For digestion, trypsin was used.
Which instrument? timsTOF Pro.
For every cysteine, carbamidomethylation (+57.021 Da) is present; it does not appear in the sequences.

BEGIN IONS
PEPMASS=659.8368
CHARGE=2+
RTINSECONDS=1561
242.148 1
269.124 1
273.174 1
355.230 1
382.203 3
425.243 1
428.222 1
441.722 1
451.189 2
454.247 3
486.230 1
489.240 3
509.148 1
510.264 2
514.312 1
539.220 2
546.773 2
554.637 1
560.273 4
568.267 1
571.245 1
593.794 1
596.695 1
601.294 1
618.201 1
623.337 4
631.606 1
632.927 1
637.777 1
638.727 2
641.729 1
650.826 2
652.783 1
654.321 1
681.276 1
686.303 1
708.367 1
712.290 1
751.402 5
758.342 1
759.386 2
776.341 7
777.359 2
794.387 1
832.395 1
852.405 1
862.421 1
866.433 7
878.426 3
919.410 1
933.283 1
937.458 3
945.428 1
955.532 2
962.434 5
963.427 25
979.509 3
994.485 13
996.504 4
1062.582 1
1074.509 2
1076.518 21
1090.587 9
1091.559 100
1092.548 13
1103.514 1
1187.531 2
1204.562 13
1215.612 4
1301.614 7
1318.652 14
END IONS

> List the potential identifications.
GGLPGADQLYATR [almost certain]

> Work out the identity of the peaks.
1091.559 y10
994.485 y9
866.433 y7
751.402 y6
623.337 y5
489.240 y9-NH3²⁺
937.458 y8
382.203 b5
1074.509 y10-NH3
510.264 y4
650.826 p-H2O²⁺
568.267 b7
242.148 int. QL

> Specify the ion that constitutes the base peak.
You are looking at y10 at m/z 1091.559, which corresponds to the last 10 residues (PGADQLYATR), charge 1+.

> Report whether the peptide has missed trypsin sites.
There are none.